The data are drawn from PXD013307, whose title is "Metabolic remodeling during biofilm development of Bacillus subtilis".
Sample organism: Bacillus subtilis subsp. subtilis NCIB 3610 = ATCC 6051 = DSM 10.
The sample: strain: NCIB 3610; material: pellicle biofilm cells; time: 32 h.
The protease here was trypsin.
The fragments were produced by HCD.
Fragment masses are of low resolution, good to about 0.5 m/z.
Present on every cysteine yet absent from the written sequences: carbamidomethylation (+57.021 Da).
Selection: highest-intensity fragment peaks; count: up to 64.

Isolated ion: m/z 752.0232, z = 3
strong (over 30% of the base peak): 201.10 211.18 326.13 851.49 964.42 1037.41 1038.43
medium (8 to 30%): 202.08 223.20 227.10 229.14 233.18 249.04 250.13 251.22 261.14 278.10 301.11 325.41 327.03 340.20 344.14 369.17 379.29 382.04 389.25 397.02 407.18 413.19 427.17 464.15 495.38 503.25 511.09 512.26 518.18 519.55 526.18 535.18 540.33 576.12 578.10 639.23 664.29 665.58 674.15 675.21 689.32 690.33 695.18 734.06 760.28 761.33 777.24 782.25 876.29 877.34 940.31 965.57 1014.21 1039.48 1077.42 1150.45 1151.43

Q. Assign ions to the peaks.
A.
m/z 201.10: a2
m/z 229.14: b2
m/z 278.10: y2
m/z 326.13: b3-H2O
m/z 344.14: b3
m/z 407.18: y3
m/z 518.18: y4-NH3
m/z 535.18: y4
m/z 576.12: y13(3+) or y9(2+)
m/z 664.29: y5
m/z 760.28: y6-NH3
m/z 777.24: y6
m/z 851.49: b14-H2O(2+)
m/z 940.31: y7
m/z 1037.41: y8
m/z 1038.43: y8+i
m/z 1150.45: y9
m/z 1151.43: y9+i

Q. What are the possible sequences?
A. EVDANYFQHIPYLEQEMK, confident, 99%